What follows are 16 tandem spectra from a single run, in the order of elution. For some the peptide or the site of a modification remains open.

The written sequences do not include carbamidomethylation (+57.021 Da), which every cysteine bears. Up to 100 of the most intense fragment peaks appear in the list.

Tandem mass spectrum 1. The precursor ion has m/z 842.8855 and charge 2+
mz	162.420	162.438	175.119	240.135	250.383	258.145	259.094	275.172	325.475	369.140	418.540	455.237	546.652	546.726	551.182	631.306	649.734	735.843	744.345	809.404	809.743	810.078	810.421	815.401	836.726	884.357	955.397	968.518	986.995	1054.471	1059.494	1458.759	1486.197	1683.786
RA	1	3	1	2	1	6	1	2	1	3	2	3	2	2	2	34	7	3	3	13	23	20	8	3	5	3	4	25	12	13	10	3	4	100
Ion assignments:
- 275.172: y2
- 631.306: y6
- 1059.494: y10
- 369.140: b3
- 884.357: b7
- 955.397: b8
- 1054.471: b9
- 258.145: y2-NH3
Proposed sequence: (-17.03)-QQEEKEEAVPSGDQK
P(correct): 90%
PTMs: cyclisation to pyroglutamate on the N-terminus
Error: -1.4 ppm

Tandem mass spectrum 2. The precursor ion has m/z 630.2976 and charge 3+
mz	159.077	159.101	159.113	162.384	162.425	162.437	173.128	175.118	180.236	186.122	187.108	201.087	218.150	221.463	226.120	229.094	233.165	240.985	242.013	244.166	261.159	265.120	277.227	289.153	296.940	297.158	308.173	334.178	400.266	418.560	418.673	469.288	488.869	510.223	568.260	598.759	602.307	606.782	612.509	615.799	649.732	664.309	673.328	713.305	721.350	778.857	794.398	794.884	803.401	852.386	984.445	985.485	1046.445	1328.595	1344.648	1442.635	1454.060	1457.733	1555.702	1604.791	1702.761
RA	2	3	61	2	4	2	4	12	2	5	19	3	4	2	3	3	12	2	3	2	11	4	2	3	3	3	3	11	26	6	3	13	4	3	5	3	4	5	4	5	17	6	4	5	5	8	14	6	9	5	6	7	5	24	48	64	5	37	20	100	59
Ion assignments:
- 175.118: y1
- 400.266: y3
- 984.445: y8
- 1328.595: y11
- 1442.635: y12
- 1555.702: y13
- 1702.761: y14
- 568.260: y14+++
- 187.108: b2
- 334.178: b3
- 469.288: y4-H3PO4
- 598.759: y10-H2O++
- 615.799: y11-H3PO4++
- 1344.648: y12-H3PO4
- 713.305: y12-NH3++
- 1457.733: y13-H3PO4
- 1604.791: y14-H3PO4
- 159.113: a2
- 229.094: int(NN)
- 233.165: int(FL-CO)
- 261.159: int(FL)
Proposed sequence: SVFLNNTESSDKS(+79.97)PKR
P(correct): 95%
PTMs: phosphorylation on S13
Error: -1.0 ppm

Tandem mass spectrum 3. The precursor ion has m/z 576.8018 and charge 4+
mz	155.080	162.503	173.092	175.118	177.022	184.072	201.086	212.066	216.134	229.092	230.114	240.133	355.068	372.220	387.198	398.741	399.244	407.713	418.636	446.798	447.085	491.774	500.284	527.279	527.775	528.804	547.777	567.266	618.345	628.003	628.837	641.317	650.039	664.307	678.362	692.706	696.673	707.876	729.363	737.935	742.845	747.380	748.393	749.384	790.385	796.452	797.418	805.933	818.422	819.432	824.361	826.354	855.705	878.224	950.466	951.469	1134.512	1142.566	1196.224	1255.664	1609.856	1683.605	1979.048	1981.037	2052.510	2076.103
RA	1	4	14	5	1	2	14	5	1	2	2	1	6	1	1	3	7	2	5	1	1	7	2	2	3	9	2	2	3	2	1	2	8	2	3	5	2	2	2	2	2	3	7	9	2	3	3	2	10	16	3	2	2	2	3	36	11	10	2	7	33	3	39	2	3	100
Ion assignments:
- 175.118: y1
- 398.741: y7++
- 491.774: y9++
- 1142.566: y10
- 1255.664: y11
- 1609.856: y15
- 628.003: y18+++
- 1979.048: y19
- 2076.103: y20
- 692.706: y20+++
- 229.092: b2
- 950.466: b10
- 748.393: y14-NH3++
- 212.066: b2-NH3
Proposed sequence: NNPPSGKPTGVLCGEPSAPLRR
P(correct): 90%
PTMs: only the fixed ones
Error: -1.0 ppm

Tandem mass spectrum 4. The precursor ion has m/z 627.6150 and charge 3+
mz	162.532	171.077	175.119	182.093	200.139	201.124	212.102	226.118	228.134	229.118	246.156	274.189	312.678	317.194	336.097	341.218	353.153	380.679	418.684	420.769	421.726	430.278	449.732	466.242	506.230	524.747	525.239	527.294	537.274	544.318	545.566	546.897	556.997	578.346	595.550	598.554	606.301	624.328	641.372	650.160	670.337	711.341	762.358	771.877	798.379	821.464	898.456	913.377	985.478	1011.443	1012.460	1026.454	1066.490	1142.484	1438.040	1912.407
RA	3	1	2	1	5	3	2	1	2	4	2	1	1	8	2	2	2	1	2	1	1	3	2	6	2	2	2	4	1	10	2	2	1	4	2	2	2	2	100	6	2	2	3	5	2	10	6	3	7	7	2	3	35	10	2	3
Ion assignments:
- 175.119: y1
- 246.156: y2
- 317.194: y3
- 430.278: y4
- 544.318: y5
- 641.372: y6
- 353.153: b4
- 466.242: b5
- 711.341: b8
- 798.379: b9
- 527.294: y5-NH3
- 312.678: y6-NH3++
- 898.456: y9-H3PO4
- 449.732: y9-H3PO4++
- 985.478: y10-H3PO4
- 606.301: b7-H2O
- 1011.443: b12-H3PO4
- 506.230: b12-H3PO4++
- 1142.484: b13-H3PO4
- 200.139: int(NL-CO)
- 212.102: int(PN)
- 228.134: int(NL)
Proposed sequence: SAGHLGTSSSGS(+79.97)MPNLAAR
P(correct): 95%
PTMs: phosphorylation on S12
Error: -0.9 ppm

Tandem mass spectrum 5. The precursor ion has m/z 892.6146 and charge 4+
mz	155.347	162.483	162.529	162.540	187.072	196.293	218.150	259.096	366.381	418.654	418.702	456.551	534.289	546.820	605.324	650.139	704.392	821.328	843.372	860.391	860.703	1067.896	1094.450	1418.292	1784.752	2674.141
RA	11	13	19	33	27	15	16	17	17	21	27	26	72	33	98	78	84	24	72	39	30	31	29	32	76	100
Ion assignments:
- 218.150: y2
- 534.289: y5
- 605.324: y6
- 704.392: y7
- 1067.896: b20++
Proposed sequence: DEEGGEEEGEKGEEGEGEEEGEGEEEVVASTQAK
P(correct): 60%

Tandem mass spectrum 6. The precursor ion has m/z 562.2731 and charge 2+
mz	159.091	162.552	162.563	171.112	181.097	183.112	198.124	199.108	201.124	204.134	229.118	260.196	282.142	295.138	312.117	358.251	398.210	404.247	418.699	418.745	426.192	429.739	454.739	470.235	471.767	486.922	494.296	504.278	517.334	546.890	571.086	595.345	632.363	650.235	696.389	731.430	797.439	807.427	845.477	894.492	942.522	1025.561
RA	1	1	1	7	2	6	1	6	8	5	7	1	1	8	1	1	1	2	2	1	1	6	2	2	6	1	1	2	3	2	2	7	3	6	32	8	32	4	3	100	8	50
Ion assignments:
- 204.134: y2
- 404.247: y4
- 517.334: y5
- 632.363: y6
- 731.430: y7
- 845.477: y8
- 942.522: y9
- 471.767: y9++
- 181.097: b2-H3PO4
- 295.138: b3-H3PO4
Proposed sequence: T(+79.97)PNVDISLGK
P(correct): 90%
PTMs: phosphorylation on T1
Error: -0.5 ppm
Looks chimeric with: LDPTTTSFLK/2 at m/z 561.81, with b2 229.118, y2 260.196, y4 494.296, y5 595.345, y6 696.389, y7 797.439, y8 894.492

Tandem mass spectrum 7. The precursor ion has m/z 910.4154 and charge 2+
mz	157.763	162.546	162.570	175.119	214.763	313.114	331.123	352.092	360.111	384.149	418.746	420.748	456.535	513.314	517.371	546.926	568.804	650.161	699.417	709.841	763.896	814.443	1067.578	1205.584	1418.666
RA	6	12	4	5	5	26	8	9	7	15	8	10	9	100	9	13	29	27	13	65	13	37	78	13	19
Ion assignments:
- 175.119: y1
- 513.314: y4
- 699.417: y6
- 814.443: y7
- 1067.578: y10
- 1418.666: y13
- 709.841: y13++
- 331.123: b3
- 568.804: y11-H3PO4++
- 313.114: b3-H2O
- 384.149: b4-H2O
- 352.092: int(PSS(+79.97))
Proposed sequence: DNTAPSS(+79.97)PGVDSVPLQR
P(correct): 98%
PTMs: phosphorylation on S7
Error: +0.7 ppm

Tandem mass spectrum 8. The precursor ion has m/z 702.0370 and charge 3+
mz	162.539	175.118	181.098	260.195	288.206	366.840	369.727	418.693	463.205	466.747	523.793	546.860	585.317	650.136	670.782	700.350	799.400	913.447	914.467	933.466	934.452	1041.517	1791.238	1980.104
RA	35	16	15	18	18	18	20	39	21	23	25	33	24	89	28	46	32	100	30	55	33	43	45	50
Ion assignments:
- 260.195: y2
- 585.317: y5
- 700.350: y6
- 799.400: y7
- 913.447: y8
- 1041.517: y9
- 933.466: b9-NH3
- 466.747: b9-H2O++
- 523.793: b10-NH3++
Proposed sequence: QSVLGHLTNIQNVDMGHLK
P(correct): 90%
PTMs: none
Error: -0.2 ppm

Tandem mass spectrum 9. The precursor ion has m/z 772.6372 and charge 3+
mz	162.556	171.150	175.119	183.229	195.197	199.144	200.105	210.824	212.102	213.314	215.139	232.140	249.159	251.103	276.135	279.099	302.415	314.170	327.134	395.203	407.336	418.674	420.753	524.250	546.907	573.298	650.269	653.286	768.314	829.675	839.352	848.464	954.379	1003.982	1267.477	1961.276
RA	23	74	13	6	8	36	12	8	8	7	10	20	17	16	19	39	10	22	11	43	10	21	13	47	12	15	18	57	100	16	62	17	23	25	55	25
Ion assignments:
- 175.119: y1
- 232.140: y2
- 395.203: y3
- 524.250: y4
- 653.286: y5
- 768.314: y6
- 839.352: y7
- 954.379: y8
- 199.144: b2
- 314.170: b3
- 1267.477: y11-H3PO4
- 171.150: a2
- 200.105: int(AQ)
- 251.103: int(DY-CO)
- 276.135: int(QF)
- 279.099: int(DY)
Proposed sequence: VVDYAQFQES(+79.97)DDADEEYGR
P(correct): 99%
PTMs: phosphorylation on S10
Error: -0.2 ppm

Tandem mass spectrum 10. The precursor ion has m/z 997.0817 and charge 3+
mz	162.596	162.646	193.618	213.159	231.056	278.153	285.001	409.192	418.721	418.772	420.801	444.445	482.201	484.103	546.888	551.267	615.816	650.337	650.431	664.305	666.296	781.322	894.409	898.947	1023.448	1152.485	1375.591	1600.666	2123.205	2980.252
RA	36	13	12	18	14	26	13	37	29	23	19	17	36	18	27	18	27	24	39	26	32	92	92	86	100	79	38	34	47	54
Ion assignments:
- 278.153: y2
- 409.192: y3
- 551.267: y5
- 666.296: y6
- 781.322: y7
- 894.409: y8
- 1023.448: y9
- 1152.485: y10
- 213.159: b2
Proposed sequence: VLQGQNALATEEDGS(+79.97)DEEELDDAAMMK
P(correct): 55%
Next best: VLQGQNALAT(+79.97)EEDGSDEEELDDAAMMK, probability 30%

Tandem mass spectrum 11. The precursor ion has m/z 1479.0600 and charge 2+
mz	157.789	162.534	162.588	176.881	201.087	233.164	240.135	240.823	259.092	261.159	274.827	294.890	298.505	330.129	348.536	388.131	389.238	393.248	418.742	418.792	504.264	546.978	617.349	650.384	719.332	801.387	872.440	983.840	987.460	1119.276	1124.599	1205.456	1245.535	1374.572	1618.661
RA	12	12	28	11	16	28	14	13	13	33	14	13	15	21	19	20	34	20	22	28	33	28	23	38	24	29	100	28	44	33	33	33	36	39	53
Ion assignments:
- 389.238: y3
- 504.264: y4
- 617.349: y5
- 261.159: b2
- 719.332: b6
- 801.387: y7-H3PO4
- 872.440: y8-H3PO4
- 987.460: y9-H3PO4
- 1245.535: y11-H3PO4
- 1374.572: y12-H3PO4
- 1618.661: y14-H3PO4
- 233.164: a2
- 201.087: int(AE)
- 259.092: int(EE)
- 330.129: int(AEE)
- 388.131: int(EEE)
Proposed sequence: IFAEEEDDYEDEEEEDAS(+79.97)DLDIEK
P(correct): 90%
PTMs: phosphorylation on S18
Error: -0.5 ppm

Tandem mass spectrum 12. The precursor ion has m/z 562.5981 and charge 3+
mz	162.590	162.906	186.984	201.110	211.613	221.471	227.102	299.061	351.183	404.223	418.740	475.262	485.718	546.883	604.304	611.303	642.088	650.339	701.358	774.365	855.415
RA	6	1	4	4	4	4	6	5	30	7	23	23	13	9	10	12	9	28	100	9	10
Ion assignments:
- 404.223: y3
- 475.262: y4
- 604.304: y5
- 701.358: y6
- 351.183: y6++
- 611.303: b6-H3PO4
- 774.365: b7-H3PO4
- 227.102: int(PE)
Proposed sequence: ADS(+79.97)IEIYIPEAQTR
P(correct): 90%
PTMs: phosphorylation on S3
Error: +0.9 ppm

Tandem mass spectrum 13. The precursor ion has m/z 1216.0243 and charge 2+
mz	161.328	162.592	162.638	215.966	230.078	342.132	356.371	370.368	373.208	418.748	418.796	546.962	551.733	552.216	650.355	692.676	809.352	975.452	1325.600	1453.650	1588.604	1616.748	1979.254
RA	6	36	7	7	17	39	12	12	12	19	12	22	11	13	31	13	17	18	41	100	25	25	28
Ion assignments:
- 373.208: y3
- 809.352: y6
- 1325.600: y11
- 1453.650: y13
- 1616.748: y14
- 230.078: b2
- 342.132: int(PED)
Proposed sequence: DNMPEDLYGASSTLQFECPEK
P(correct): 90%
PTMs: only the fixed ones
Error: -0.6 ppm

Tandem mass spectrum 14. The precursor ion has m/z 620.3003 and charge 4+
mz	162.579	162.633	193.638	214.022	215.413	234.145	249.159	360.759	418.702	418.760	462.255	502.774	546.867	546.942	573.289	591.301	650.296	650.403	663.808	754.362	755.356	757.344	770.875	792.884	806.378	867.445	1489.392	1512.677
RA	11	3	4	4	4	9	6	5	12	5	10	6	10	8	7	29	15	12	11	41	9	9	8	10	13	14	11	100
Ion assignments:
- 234.145: y2
- 462.255: y4
- 591.301: y5
- 754.362: y6
- 867.445: y7
- 663.808: b11++
- 1512.677: b13
- 806.378: b14++
- 573.289: y5-H2O
Proposed sequence: TSHM(+15.99)DVLIHFEEGVLYEIDSK
P(correct): 90%
PTMs: oxidation on M4
Error: -2.6 ppm

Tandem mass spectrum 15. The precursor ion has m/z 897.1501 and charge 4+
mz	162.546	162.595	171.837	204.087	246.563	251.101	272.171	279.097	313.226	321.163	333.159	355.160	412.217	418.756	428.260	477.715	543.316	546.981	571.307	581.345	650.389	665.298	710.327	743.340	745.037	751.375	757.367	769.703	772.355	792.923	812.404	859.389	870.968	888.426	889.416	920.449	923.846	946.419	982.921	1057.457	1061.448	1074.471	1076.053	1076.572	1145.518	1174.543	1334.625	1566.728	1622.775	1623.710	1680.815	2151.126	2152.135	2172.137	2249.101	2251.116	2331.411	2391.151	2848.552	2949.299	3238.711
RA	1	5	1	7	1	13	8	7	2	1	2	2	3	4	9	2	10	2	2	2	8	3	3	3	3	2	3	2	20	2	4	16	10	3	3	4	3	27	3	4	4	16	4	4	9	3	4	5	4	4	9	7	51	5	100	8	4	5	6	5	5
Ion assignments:
- 272.171: y2
- 428.260: y4
- 772.355: y8
- 859.389: y9
- 946.419: y10
- 1074.471: y11
- 1145.518: y12
- 279.097: b2
- 1057.457: y11-NH3
- 251.101: a2
- 355.160: int(PEQ)
Proposed sequence: DYLGDFIEHYAQLGPSS(+79.97)PEQIAQSSGGDDGVPR
P(correct): 55%
Next best: DYLGDFIEHY(+79.97)AQLGPSSPEQIAQSSGGDDGVPR, probability 20%; DYLGDFIEHYAQLGPS(+79.97)SPEQIAQSSGGDDGVPR, probability 15%

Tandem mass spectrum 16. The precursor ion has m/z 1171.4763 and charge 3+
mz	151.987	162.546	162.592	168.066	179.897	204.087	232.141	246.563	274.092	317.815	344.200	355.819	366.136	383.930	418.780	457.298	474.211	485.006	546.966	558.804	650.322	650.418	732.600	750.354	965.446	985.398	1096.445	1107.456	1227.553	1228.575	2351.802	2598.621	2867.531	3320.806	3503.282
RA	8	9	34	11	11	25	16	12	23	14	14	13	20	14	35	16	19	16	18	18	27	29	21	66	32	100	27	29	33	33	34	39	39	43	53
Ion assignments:
- 232.141: y2
- 750.354: y7
- 965.446: y9
- 1227.553: y11
- 985.398: y17++
- 1107.456: y19++
Proposed sequence: S(+79.97)LDNLDCIGGSSPFPNWDDDDFSQGCSTLGR
P(correct): 35%
Next best: SLDNLDCIGGSS(+79.97)PFPNWDDDDFSQGCSTLGR, probability 20%

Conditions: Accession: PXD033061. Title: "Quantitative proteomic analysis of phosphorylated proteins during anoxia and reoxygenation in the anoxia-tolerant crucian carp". Taxonomy: Carassius carassius. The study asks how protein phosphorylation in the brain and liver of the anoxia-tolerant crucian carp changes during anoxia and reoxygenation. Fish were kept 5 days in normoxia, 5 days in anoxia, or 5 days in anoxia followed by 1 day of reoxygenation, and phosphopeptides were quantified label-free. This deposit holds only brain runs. Experimental condition: material: brain; extract: phosphopeptides (TiO2 enrichment). Proteins were digested with trypsin. The measurements were made on Q Exactive.